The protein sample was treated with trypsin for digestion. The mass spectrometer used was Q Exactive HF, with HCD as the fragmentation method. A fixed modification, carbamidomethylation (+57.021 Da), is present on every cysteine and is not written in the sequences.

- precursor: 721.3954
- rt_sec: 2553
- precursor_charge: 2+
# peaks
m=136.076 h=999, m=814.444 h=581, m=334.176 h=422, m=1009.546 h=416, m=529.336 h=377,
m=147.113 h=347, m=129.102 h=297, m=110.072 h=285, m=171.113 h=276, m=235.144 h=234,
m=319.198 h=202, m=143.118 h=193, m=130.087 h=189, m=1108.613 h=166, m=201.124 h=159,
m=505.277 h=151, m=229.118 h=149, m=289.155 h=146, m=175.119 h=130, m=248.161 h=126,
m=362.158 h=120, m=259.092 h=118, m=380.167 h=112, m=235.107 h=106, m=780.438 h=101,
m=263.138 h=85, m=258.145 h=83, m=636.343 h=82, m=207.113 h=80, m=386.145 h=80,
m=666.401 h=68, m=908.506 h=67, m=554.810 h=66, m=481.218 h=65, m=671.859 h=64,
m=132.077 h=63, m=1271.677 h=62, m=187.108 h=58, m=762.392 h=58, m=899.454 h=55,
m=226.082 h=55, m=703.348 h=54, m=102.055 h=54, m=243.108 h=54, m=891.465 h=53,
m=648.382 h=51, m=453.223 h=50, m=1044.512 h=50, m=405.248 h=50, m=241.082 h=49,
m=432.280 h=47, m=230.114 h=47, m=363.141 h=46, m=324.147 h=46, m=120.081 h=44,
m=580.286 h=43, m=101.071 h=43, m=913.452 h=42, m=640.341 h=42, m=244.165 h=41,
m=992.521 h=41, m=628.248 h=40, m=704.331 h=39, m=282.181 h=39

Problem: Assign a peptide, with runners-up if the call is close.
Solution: VAYVTQNHPIATK
Confidence in the match: 99%
Alternatives: -

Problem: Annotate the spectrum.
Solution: y1 at 147.11, y2 at 248.16, y3 at 319.20, y4 at 432.28, y5 at 529.34, y6 at 666.40, y7 at 780.44, y9 at 1009.55, y9++ at 505.28, y10 at 1108.61, y10++ at 554.81, y11 at 1271.68, y11++ at 636.34, y12++ at 671.86, b2 at 171.11, b3 at 334.18, b8 at 913.45, y1-H2O at 129.10, y1-NH3 at 130.09, y6-H2O at 648.38, y8-NH3 at 891.47, y9-NH3 at 992.52, a2 at 143.12, VT internal at 201.12, AY-CO internal at 207.11, TQ internal at 230.11, AY internal at 235.11, YV-CO internal at 235.14, QN internal at 243.11, YV internal at 263.14, PIA internal at 282.18, QNH internal at 380.17, TQNH internal at 481.22, immonium Q at 101.07, immonium H at 110.07, immonium Y at 136.08